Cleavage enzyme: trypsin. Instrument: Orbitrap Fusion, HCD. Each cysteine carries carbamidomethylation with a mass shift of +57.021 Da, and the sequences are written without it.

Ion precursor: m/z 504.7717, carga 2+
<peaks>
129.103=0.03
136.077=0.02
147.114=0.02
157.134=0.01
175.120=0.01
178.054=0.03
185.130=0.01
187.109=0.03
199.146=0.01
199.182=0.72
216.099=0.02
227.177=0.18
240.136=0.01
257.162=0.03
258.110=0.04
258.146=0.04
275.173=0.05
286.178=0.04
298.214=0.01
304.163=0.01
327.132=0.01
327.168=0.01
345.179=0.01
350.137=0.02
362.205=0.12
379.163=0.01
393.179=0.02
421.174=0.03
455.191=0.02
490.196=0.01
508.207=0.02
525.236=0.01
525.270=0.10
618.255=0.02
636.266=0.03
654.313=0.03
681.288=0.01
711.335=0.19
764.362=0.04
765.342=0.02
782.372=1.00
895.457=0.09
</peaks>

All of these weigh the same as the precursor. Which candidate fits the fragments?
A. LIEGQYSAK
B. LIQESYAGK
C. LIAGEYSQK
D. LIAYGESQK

Choice C (LIAGEYSQK). In terms of matched b and y ions, the counts are 5 for A, 7 for B, 10 for C and 8 for D.

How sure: 99%
Matched peaks:
- 129.103: y1-H2O
- 136.077: imm Y
- 147.114: y1
- 157.134: int(IA-CO)
- 185.130: int(IA)
- 199.182: a2
- 216.099: int(SQ)
- 227.177: b2
- 257.162: y2-H2O
- 258.110: int(AGE)
- 258.146: y2-NH3
- 275.173: y2
- 298.214: b3
- 345.179: y3-NH3
- 350.137: int(GEY)
- 362.205: y3
- 379.163: int(YSQ)
- 421.174: int(AGEY)
- 508.207: int(EYSQ)
- 525.270: y4
- 654.313: y5
- 711.335: y6
- 764.362: y7-H2O
- 765.342: y7-NH3
- 782.372: y7
- 895.457: y8